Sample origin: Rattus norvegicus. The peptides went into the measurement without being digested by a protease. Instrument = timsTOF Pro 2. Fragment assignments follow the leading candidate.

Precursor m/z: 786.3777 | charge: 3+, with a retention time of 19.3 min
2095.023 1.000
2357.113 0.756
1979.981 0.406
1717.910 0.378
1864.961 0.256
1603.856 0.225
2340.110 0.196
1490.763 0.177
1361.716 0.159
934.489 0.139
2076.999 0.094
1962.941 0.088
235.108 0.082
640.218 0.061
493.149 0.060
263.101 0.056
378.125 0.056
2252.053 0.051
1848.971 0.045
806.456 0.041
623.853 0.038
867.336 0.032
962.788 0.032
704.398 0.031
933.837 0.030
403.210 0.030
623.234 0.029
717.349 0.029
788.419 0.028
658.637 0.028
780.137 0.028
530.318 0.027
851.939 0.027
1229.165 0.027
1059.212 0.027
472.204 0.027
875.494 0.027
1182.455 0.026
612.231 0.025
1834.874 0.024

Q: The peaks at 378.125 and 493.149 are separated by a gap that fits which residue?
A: Here the gap is 115.024, a match for aspartate (D) with its residue mass of 115.027.

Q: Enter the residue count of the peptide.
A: Residue count: 20.

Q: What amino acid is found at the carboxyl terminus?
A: Arginine, i.e. R.

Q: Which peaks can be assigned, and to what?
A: 704.398 = y6+ | 934.489 = y8+ | 623.853 = y11++ | 1361.716 = y12+ | 1490.763 = y13+ | 1603.856 = y14+ | 1717.910 = y15+ | 1864.961 = y16+ | 1979.981 = y17+ | 2095.023 = y18+ | 263.101 = b2+ | 378.125 = b3+ | 493.149 = b4+ | 640.218 = b5+ | 867.336 = b7+ | 1182.455 = b10+ | 788.419 = y7-NH3+ | 1962.941 = y17-NH3+ | 2076.999 = y18-H2O+ | 235.108 = a2+ | 612.231 = a5+ | 2357.113 = precursor+ | 472.204 = int(NLED)

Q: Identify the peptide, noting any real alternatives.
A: DFDDFNLEDALKETSSVKQR
Probability correct: 99%
Other contenders: none found